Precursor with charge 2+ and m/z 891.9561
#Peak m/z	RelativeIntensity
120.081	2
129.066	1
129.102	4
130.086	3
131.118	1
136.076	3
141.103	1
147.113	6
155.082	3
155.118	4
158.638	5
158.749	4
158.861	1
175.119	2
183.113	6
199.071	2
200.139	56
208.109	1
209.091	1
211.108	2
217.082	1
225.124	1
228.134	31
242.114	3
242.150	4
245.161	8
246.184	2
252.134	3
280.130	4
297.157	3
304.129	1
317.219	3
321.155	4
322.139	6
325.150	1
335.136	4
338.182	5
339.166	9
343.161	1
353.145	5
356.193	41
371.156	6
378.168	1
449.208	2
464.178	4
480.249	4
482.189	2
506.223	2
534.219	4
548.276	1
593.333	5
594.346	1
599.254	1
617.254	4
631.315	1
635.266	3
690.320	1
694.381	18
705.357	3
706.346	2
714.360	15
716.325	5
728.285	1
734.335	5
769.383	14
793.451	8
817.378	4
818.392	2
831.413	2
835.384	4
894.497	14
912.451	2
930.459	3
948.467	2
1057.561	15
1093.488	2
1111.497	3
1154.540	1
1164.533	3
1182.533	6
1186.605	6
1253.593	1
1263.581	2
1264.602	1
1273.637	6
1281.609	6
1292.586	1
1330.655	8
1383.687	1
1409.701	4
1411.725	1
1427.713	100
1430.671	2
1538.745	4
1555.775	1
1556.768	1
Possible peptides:
1) NLQPGSEYTVTLM[+31.9898]AVK (confidence 90%)
PTMs: dioxidation on M13
Elemental formula: C77H127N19O27S
Calculated mass: 1781.8870 Da
Mass error: +6.0 ppm
Share of listed intensity explained: 74%
Measured neutral mass: 1781.898 Da
Order not shown by the fragments: N1-L2
Explained peaks: 129.10: y1-H2O; 130.09: y1-NH3; 136.08: Y immonium; 147.11: y1; 155.08: internal-PG; 199.07: internal-SE-H2O; 200.14: a2; 211.11: b2-NH3; 217.08: internal-SE; 228.13: b2; 242.11: internal-PGS; 242.15: internal-LQ; 246.18: y2; 317.22: y3; 338.18: b3-H2O; 339.17: b3-NH3; 356.19: b3; 371.16: internal-PGSE; 378.17: internal-TLM[+31.9898]; 449.21: internal-TLM[+31.9898]A; 480.25: y4; 534.22: internal-PGSEY; 593.33: y5; 635.27: internal-PGSEYT; 694.38: y6; 705.36: y13-H2O++; 714.36: y13++; 769.38: y14-H2O++; 793.45: y7; 894.50: y8; 1057.56: y9; 1186.61: y10; 1273.64: y11; 1330.66: y12; 1409.70: y13-H2O; 1427.71: y13; 1538.75: y14-NH3; 1555.78: y14; 1556.77: y14 isotope

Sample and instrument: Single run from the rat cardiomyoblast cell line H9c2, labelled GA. Sample details: strain: H9c2. The peptides come from proteins digested with trypsin. Fragmentation was done with HCD.